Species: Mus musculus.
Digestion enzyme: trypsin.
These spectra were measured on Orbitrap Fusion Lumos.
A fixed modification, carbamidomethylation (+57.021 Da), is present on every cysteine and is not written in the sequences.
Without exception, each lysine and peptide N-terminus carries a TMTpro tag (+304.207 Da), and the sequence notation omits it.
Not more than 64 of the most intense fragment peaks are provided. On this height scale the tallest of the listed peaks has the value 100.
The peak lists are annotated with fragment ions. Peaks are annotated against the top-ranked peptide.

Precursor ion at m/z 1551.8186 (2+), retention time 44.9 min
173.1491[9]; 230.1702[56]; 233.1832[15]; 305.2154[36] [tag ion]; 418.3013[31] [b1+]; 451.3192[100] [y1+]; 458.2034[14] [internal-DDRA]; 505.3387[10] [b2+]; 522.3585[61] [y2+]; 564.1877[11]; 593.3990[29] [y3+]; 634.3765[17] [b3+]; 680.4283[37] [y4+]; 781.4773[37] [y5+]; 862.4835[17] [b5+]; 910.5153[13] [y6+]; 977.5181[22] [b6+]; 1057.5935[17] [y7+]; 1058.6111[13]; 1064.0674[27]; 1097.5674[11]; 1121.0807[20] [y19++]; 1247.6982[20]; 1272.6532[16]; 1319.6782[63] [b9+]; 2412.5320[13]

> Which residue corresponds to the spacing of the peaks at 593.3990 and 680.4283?
The interval measures 87.0293 and matches serine (S), residue mass 87.0320.

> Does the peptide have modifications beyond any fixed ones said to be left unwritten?
Modifications to report: none.

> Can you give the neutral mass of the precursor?
The value is 3101.623 Da, the product of (m/z − 1.00728) and 2.

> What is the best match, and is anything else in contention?
LSELDDRADALQAGASQFETSAAK
Probability correct: 0.99
Not ruled out: none found